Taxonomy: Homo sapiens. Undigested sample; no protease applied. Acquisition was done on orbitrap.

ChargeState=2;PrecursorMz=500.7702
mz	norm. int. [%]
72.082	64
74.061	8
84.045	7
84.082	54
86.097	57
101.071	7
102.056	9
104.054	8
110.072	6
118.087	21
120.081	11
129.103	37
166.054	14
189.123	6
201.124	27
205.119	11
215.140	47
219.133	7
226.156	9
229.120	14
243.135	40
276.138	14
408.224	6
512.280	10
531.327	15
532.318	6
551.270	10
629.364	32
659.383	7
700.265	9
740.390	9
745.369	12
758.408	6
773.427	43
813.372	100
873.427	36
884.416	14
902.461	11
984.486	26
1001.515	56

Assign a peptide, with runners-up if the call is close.
1. LEEPKQASV: 0.99

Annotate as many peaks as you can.
118.087 y_1, 205.119 y_2, 629.364 y_6, 758.408 y_7, 243.135 b_2, 740.390 y_7-18, 215.140 a_2, 72.082 immonium V, 84.045 immonium E-18, 84.082 immonium K-17, 86.097 immonium L/I, 101.071 immonium Q, 102.056 immonium E

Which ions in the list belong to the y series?
y1, y2, y6 and y7.

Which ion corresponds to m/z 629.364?
The ion at m/z 629.364 is y_6, corresponding to the last 6 residues (PKQASV), charge 1+.

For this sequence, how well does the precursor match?
The calculated m/z equals 500.7691; accordingly, the error equals +2.2 ppm.

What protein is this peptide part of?
Syndecan-3 (SDC3, O75056), residues 421 to 429.